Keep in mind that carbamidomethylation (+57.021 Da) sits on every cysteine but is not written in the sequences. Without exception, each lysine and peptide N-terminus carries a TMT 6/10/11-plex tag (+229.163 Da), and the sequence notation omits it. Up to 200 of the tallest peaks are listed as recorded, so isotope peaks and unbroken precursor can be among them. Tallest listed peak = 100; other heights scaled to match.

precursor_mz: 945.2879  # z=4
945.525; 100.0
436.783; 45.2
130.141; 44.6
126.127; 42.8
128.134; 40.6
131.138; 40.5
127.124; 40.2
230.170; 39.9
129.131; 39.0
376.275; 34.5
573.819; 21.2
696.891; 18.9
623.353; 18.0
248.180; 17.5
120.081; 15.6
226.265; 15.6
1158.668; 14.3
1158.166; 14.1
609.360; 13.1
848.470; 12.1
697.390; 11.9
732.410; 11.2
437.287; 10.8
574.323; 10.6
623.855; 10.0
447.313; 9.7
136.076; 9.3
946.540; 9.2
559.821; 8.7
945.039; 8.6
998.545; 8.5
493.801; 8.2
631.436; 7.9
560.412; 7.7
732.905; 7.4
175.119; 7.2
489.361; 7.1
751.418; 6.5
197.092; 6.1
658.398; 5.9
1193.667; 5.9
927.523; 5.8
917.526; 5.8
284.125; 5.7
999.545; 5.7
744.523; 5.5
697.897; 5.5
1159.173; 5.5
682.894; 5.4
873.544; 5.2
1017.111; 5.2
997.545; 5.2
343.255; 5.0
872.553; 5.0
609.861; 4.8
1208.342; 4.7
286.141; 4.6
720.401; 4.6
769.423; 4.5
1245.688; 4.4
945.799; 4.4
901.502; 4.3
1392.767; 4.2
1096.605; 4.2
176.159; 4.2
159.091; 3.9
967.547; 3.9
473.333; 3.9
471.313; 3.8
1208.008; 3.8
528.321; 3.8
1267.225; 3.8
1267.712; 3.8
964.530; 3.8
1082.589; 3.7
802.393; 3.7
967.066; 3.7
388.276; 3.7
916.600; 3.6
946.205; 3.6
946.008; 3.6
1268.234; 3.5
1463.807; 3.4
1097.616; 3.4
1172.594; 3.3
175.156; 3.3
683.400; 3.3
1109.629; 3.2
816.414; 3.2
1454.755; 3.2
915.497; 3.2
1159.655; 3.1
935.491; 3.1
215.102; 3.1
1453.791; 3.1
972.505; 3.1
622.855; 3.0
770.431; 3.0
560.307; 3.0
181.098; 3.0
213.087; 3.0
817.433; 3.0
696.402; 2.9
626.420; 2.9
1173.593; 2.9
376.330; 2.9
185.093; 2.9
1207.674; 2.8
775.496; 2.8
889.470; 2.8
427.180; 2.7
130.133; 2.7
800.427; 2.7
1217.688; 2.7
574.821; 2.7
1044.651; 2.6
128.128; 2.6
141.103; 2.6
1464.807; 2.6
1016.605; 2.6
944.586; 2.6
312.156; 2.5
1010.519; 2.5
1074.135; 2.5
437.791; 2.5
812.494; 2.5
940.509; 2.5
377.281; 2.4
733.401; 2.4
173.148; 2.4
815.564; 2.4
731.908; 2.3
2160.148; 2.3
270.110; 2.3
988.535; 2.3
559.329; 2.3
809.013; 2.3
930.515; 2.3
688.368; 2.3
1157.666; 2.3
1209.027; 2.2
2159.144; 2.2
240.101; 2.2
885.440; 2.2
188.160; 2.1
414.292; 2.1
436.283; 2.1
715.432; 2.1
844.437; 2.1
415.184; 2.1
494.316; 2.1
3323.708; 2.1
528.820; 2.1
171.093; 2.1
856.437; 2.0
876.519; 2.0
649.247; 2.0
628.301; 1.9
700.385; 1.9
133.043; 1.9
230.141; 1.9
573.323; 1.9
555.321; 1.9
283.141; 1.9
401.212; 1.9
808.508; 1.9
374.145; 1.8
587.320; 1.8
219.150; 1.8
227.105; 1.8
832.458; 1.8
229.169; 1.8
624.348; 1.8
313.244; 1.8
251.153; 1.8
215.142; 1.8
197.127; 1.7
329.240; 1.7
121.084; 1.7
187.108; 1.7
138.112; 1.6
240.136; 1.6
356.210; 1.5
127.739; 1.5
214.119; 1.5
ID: KLGN[Deamidated]NCVFAPADVTSEKDVQTALALAK
P(correct): 95%
Modified residues: deamidation on N4
Chemical formula: C156[13C]16H285N37[15N]4O50S
Calculated monoisotopic mass: 3777.1158 Da
Precursor error: +1.8 ppm
Backbone bonds with an ion: 18 of 26
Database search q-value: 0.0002
Protein match: 3-hydroxyacyl-CoA dehydrogenase type-2 (HSD17B10, Q99714)
Residues: 53-79
Species: Homo sapiens
Precursor neutral mass: 3777.122 Da
Peaks accounted for:
m/z 120.081: imm F
m/z 121.084: imm F 13C
m/z 126.127: tag reporter
m/z 127.124: tag reporter
m/z 128.128: tag reporter
m/z 128.134: tag reporter
m/z 129.131: tag reporter
m/z 130.133: tag reporter
m/z 130.141: tag reporter
m/z 131.138: tag reporter
m/z 133.043: imm C(cam)
m/z 187.108: internal DV-CO
m/z 215.102: internal DV
m/z 230.170: whole tag
m/z 240.136: internal APA
m/z 284.125: internal PAD
m/z 286.141: internal LGN[Deamidated]
m/z 376.275: y1+
m/z 377.281: y1+ 13C
m/z 436.783: b4++
m/z 437.287: b4++ 13C
m/z 437.791: b4++ 13C2
m/z 447.313: y2+
m/z 493.801: b5++
m/z 573.819: b6++
m/z 574.323: b6++ 13C
m/z 574.821: b6++ 13C2
m/z 623.353: b7++
m/z 623.855: b7++ 13C
m/z 631.436: y4+
m/z 688.368: b8-NH3++
m/z 696.891: b8++
m/z 697.390: b8++ 13C
m/z 697.897: b8++ 13C2
m/z 732.410: b9++
m/z 732.905: b9++ 13C
m/z 733.401: b9++ 13C2
m/z 744.523: y5+
m/z 808.508: y11++
m/z 809.013: y11++ 13C
m/z 815.564: y6+
m/z 872.553: b4+
m/z 916.600: y7+
m/z 967.066: y14++
m/z 988.535: b21+++
m/z 1016.605: y15++
m/z 1017.111: y15++ 13C
m/z 1044.651: y8+
m/z 1074.135: y16++
m/z 1109.629: y17++
m/z 1158.166: y18++
m/z 1158.668: y18++ 13C
m/z 1159.173: y18++ 13C2
m/z 1193.667: y19++
m/z 1245.688: b7+
m/z 1267.225: y20++
m/z 1392.767: b8+
m/z 1453.791: y23++
m/z 1463.807: b9+
m/z 1464.807: b9+ 13C

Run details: Taxon: Homo sapiens. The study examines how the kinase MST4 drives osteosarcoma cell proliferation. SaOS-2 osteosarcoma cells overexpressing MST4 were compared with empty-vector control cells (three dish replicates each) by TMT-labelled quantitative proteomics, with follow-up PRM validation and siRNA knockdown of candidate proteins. Conditions of this sample: strain: SaOS-2; material: osteosarcoma cells; tmt mix: MST4 overexpression and empty vector control, three replicates each. Protein cleavage by trypsin. Instrument used: Orbitrap Fusion. Fragmentation used: HCD.